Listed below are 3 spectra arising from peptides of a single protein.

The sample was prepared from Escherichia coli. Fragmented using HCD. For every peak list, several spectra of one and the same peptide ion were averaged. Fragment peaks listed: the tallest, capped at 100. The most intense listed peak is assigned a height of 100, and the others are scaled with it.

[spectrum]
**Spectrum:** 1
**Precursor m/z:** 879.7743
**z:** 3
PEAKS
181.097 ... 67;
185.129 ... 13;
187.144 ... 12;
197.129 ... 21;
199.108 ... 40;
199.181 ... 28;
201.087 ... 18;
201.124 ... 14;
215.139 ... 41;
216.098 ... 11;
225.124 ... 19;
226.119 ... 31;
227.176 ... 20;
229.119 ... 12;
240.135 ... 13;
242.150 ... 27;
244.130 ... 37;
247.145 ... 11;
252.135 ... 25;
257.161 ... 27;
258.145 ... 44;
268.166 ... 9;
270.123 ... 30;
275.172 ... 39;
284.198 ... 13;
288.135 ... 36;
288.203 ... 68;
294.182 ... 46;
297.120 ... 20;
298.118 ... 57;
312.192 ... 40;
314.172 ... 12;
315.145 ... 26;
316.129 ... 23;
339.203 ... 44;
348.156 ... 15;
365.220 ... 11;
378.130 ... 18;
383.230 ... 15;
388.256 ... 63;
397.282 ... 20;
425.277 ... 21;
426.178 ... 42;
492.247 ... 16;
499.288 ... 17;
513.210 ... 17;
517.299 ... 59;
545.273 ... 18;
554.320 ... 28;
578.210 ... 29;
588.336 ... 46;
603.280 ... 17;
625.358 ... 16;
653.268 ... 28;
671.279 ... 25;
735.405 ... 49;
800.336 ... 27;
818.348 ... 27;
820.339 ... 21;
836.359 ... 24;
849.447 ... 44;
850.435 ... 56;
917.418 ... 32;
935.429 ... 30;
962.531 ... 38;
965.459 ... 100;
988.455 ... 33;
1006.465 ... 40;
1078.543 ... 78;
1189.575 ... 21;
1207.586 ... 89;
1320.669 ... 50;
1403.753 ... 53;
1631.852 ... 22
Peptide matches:
1) EWQSGTFVAPTLIELDDFAELQK (99%)
Peak annotations:
275.172  y(2)
388.256  y(3)
517.299  y(4)
588.336  y(5)
735.405  y(6)
850.435  y(7)
965.459  y(8)
1078.543  y(9)
1207.586  y(10)
1320.669  y(11)
1631.852  y(14)
316.129  b(2)
836.359  b(7)
935.429  b(8)
1006.465  b(9)
257.161  y(2)-H2O
258.145  y(2)-NH3
499.288  y(4)-H2O
1189.575  y(10)-H2O
298.118  b(2)-H2O
426.178  b(3)-H2O
513.210  b(4)-H2O
671.279  b(6)-H2O
818.348  b(7)-H2O
917.418  b(8)-H2O
988.455  b(9)-H2O
288.135  a(2)
181.097  internal PT-H2O
187.144  internal TL-CO
197.129  internal TL-H2O
199.108  internal PT
199.181  internal LI-CO
201.087  internal AE
201.124  internal LD-CO
215.139  internal TL
216.098  internal QS
227.176  internal LI
229.119  internal LD
242.150  internal LQ
247.145  internal FV
268.166  internal VAP
294.182  internal PTL-H2O
312.192  internal PTL
314.172  internal AEL
315.145  internal WQ
348.156  internal FAE
378.130  internal DDF
383.230  internal APTL
425.277  internal PTLI
554.320  internal PTLIE

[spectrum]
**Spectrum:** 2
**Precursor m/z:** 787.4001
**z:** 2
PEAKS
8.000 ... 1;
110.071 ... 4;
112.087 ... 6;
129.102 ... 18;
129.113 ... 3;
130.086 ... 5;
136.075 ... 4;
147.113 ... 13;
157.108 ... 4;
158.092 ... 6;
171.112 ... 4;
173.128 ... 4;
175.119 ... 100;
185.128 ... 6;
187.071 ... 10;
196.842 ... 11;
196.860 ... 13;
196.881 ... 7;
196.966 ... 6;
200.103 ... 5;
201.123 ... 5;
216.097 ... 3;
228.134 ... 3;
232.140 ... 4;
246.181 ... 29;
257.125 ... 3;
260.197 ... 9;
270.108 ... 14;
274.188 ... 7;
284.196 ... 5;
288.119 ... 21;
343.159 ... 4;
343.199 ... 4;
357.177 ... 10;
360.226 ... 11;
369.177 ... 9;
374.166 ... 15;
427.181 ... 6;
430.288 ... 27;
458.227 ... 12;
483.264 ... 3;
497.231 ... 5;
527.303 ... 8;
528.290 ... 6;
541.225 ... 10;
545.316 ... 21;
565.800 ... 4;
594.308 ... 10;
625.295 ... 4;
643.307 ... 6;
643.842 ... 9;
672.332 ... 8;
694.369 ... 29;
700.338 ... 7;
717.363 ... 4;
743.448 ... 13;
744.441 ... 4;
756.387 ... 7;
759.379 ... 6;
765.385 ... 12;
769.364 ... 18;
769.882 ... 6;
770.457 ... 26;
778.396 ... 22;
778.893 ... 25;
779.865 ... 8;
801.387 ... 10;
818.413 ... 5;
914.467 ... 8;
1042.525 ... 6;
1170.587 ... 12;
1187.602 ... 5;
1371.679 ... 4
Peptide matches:
1) GETVGAQLTGDDRVR (99%)
Peak annotations:
175.119  y(1)
274.188  y(2)
430.288  y(3)
545.316  y(4)
717.363  y(6)
818.413  y(7)
565.800  y(10)^2
1187.602  y(11)
594.308  y(11)^2
643.842  y(12)^2
694.369  y(13)^2
187.071  b(2)
288.119  b(3)
643.307  b(7)
756.387  b(8)
914.467  b(10)
700.338  b(14)^2
157.108  y(1)-H2O
158.092  y(1)-NH3
527.303  y(4)-H2O
528.290  y(4)-NH3
801.387  y(7)-NH3
1042.525  y(9)-NH3
1170.587  y(11)-NH3
270.108  b(3)-H2O
369.177  b(4)-H2O
497.231  b(6)-H2O
625.295  b(7)-H2O
778.396  precursor-H2O^2
778.893  precursor-NH3^2
173.128  internal TV-CO
200.103  internal AQ
201.123  internal TV
228.134  internal VGA
257.125  internal GAQ
343.199  internal QLT
112.087  R-NH3 immonium
129.113  R immonium

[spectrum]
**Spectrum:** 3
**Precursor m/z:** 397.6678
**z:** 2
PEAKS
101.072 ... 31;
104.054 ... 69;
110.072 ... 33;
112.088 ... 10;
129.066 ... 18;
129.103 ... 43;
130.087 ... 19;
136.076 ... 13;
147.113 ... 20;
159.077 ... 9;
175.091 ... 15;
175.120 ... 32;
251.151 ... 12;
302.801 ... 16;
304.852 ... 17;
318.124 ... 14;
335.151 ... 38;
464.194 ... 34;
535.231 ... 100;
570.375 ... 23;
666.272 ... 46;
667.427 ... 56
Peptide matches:
1) GAMAEC(+57.02)R (99%)
Peak annotations:
175.120  y(1)
335.151  y(2)
464.194  y(3)
535.231  y(4)
666.272  y(5)
129.066  b(2)
318.124  y(2)-NH3
101.072  a(2)
104.054  M immonium
112.088  R-NH3 immonium

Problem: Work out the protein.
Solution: Bifunctional protein PutA (putA, P09546).

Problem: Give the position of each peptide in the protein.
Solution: GETVGAQLTGDDRVR (835-849), GAMAECR (939-945), EWQSGTFVAPTLIELDDFAELQK (995-1017).

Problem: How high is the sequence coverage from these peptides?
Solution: 45 of 1320 residues covered (3%).